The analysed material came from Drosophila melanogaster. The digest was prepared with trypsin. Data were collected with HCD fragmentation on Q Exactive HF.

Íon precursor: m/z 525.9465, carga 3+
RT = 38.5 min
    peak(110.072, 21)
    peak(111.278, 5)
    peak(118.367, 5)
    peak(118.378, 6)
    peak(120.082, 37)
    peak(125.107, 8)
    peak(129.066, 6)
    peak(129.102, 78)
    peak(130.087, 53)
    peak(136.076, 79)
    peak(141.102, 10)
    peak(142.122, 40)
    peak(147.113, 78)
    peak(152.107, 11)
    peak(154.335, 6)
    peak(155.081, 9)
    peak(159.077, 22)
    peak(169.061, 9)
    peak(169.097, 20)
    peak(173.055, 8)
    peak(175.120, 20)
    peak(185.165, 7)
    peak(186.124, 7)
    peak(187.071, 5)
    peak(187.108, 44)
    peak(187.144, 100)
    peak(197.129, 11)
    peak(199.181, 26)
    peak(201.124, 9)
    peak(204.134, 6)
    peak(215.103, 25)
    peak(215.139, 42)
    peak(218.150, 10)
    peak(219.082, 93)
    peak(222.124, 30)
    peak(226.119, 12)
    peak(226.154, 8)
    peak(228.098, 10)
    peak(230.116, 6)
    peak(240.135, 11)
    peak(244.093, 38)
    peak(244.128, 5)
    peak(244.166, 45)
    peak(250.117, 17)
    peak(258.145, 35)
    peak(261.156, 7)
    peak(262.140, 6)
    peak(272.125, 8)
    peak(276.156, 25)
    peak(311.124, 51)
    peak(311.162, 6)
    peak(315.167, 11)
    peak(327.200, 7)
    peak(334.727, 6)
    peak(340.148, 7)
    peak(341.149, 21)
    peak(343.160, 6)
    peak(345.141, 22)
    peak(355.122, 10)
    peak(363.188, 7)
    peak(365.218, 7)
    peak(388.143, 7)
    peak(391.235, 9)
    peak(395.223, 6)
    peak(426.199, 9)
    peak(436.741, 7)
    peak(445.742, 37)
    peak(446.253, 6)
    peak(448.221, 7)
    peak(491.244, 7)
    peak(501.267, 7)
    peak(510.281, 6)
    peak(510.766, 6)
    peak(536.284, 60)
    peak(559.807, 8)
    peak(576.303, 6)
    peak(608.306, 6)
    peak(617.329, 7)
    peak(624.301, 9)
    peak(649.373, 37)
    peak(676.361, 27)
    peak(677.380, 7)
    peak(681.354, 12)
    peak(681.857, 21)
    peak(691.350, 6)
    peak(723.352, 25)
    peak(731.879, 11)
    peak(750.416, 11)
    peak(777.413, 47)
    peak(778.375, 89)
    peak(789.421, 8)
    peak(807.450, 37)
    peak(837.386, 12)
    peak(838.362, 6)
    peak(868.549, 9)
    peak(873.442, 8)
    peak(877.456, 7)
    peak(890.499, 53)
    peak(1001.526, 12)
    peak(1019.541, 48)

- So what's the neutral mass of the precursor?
  M = (m/z − 1.00728) × 3 = 1574.818 Da.

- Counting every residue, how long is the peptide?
  14 residues long.

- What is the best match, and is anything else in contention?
  LTGADVELTK[Carbamidomethyl]QTDK, probability 90%

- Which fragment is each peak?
  187.144 a(2), 147.113 y(1), 129.102 y(1)-H2O, 890.499 y(7), 130.087 y(1)-NH3, 1019.541 y(8), 777.413 y(6), 244.166 a(3), 215.139 b(2), 244.093 int. GAD, 676.361 y(5), 723.352 y(13)-NH3++, 345.141 int. QTD, 681.354 y(12)++, 1001.526 y(8)-H2O, 731.879 y(13)++, 197.129 b(2)-H2O, 559.807 y(9)++, 617.329 y(10)++, 436.741 y(7)-H2O++, 363.188 y(3), 491.244 y(4), 501.267 y(8)-H2O++, 343.160 int. GADV, 262.140 y(2), 230.116 int. TGA, 510.281 y(8)++, 608.306 y(10)-H2O++, 244.128 y(2)-H2O